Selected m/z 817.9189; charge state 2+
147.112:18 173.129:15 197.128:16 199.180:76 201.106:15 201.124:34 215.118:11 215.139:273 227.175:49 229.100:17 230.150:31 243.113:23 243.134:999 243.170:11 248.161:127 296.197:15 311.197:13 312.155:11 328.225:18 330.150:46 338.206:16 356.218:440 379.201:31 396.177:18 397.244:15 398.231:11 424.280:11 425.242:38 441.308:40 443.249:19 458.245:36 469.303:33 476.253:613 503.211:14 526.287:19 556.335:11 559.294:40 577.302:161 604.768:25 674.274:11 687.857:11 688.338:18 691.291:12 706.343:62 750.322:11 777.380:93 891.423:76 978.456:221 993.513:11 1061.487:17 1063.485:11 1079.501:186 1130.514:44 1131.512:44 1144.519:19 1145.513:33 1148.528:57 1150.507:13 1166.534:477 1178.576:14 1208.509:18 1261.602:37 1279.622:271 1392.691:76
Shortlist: {"LEILSTSNAETPMTK": "firm, 99%"}
Precursor error: -0.0 ppm | Explained intensity: 90% | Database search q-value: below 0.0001 | From protein: Superoxide dismutase (B9G79_07175, A0A1Z3N7C8) | Protein positions: 134-148 | Neutral mass: 1633.823 Da
Peak labels: y1 (147.11), y2 (248.16), y3 (379.20), y4 (476.25), y5 (577.30), y6 (706.34), y7 (777.38), y8 (891.42), y9 (978.46), y10 (1079.50), y11 (1166.53), y12 (1279.62), y13 (1392.69), b2 (243.13), b3 (356.22), b4 (469.30), b5 (556.34), y2-H2O (230.15), y4-H2O (458.25), y5-H2O (559.29), y6-H2O (688.34), y10-H2O (1061.49), y11-H2O (1148.53), y12-H2O (1261.60), b3-H2O (338.21), a2 (215.14), a3 (328.23), a4 (441.31), internal LS-CO (173.13), internal IL-CO (199.18), internal PM-CO (201.11), internal LS (201.12), internal IL (227.18), internal PM (229.10), internal TPM (330.15), internal EILS (443.25)

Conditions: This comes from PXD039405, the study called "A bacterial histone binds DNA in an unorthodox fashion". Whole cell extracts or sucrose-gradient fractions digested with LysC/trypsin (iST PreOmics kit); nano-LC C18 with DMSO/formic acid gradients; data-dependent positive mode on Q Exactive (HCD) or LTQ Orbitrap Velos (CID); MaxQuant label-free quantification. Experimental condition: organism: Bdellovibrio bacteriovorus; material: cells; extract: whole cell extract; method: Q Exactive, HCD, 120 min gradient. Digestion enzyme: trypsin. Precursors were fragmented using HCD.